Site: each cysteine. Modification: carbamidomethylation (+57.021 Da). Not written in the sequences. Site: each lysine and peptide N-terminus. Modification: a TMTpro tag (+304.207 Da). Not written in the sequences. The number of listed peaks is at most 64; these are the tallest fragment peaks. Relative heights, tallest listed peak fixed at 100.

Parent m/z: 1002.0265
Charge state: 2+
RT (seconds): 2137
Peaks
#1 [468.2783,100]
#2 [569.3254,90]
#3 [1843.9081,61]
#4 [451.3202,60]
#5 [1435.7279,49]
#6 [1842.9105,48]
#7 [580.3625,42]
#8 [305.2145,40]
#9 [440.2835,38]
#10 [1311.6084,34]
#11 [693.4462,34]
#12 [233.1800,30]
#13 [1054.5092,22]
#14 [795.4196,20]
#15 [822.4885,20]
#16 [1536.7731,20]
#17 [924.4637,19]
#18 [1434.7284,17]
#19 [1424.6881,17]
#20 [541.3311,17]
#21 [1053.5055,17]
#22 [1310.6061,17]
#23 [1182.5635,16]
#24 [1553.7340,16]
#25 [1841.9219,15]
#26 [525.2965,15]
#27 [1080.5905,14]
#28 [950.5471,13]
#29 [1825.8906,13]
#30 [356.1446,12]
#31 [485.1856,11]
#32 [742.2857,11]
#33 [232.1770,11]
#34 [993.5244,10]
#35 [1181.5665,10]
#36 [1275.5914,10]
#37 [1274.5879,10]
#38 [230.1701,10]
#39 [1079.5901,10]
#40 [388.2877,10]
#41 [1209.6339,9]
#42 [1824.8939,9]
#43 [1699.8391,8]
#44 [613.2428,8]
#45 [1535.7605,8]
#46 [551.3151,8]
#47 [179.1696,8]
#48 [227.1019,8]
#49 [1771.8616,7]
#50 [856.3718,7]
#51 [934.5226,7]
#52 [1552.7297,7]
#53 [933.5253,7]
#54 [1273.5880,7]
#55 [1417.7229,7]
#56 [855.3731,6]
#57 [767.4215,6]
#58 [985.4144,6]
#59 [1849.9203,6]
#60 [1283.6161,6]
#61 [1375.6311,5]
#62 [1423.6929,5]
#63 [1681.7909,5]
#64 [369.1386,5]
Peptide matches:
1. YTPEEEQELEK, probability 0.99
Mods: only the fixed ones; Calculated monoisotopic mass: 2002.0392 Da; Mass error: -0.4 ppm; Matched intensity: 57%; Backbone bonds with an ion: 9 of 10; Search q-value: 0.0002; Protein match: Protein ITPRID2 (ITPRID2, P28290); Protein's organism: Homo sapiens; Observed mass: 2002.038 Da; Order taken from the database: P3-E4
Assigned peaks: 227.1019 internal PE, 305.2145 intact tag, 356.1446 internal PEE, 440.2835 a1, 451.3202 y1, 468.2783 b1, 485.1856 internal PEEE, 541.3311 a2, 551.3151 b2-H2O, 569.3254 b2, 580.3625 y2, 613.2428 internal PEEEQ, 693.4462 y3, 742.2857 internal PEEEQE, 767.4215 a4, 795.4196 b4, 822.4885 y4, 924.4637 b5, 933.5253 y5-NH3, 934.5226 y5-NH3 13C, 950.5471 y5, 1053.5055 b6, 1054.5092 b6 13C, 1079.5901 y6, 1181.5665 b7, 1310.6061 b8, 1423.6929 b9, 1434.7284 y9, 1552.7297 b10

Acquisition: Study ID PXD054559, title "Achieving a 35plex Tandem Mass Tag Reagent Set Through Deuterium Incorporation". Sample origin: Homo sapiens. Conditions of this sample: material: cells. The enzyme used for digestion was trypsin. Fragmented by HCD.